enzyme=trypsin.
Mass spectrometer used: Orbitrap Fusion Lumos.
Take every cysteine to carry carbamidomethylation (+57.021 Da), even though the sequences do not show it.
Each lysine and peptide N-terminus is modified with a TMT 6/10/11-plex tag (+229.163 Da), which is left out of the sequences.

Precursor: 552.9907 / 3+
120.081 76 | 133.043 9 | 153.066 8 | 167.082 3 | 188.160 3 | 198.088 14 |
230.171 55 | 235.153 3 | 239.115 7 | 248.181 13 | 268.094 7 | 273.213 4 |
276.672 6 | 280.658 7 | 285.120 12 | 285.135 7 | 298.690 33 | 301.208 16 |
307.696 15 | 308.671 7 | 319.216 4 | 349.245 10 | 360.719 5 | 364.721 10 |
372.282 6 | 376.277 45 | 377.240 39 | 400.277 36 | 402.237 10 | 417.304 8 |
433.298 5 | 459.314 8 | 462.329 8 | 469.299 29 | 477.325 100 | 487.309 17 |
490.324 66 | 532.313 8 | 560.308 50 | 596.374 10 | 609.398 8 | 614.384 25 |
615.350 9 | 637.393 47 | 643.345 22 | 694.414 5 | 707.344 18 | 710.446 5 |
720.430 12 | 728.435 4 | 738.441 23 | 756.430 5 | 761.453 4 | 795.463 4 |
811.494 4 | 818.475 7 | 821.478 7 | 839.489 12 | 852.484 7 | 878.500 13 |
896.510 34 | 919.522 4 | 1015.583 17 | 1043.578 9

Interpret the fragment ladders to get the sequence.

Taking the precursor at m/z 552.9907 with its charge of 3+, we get a neutral mass of 1655.950 Da.

y series, read from the C-terminus, beginning at water plus a proton (19.018):
y1 376.277: +357.259 = K(+229.16)
y2 477.325: +101.048 = T
y3 614.384: +137.059 = H
y4 761.453: +147.069 = F
y5 818.475: +57.022 = G
y6 919.522: +101.047 = T
Whole peptide (MH+) minus the last y ion: 737.44 = a gap, left open

The b series is read from the N-terminus and starts from a proton (1.007):
b1 377.240: +376.233 = F with the terminal +229.16
b2 490.324: +113.084 = L/I
b3 637.393: +147.069 = F
b4 738.441: +101.048 = T
b5 839.489: +101.048 = T
b6 896.510: +57.021 = G
b7 1043.578: +147.068 = F
MH+ minus water minus the last b ion: 595.37 = a gap, left open

The assignment is FLFTTGFHTK, and calculation gives its mass as 1655.944 Da. The steps do not tell L from I, so the letters chosen there are not shown by the ladders.

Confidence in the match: secure, 99%
Labelled peaks:
477.325: y2+
120.081: immonium F
490.324: b2+
230.171: whole tag
637.393: b3+
376.277: y1+
377.240: b1+
896.510: b6+
298.690: y3-H2O++
614.384: y3+
738.441: b4+
1015.583: a7+
307.696: y3++
878.500: b6-H2O+
839.489: b5+
720.430: b4-H2O+
596.374: y3-H2O+
349.245: a1+
1043.578: b7+
609.398: a3+
459.314: y2-H2O+
462.329: a2+
239.115: internal HT
821.478: b5-H2O+
285.135: internal FH
818.475: y5+
710.446: a4+
811.494: a5+
761.453: y4+
919.522: y6+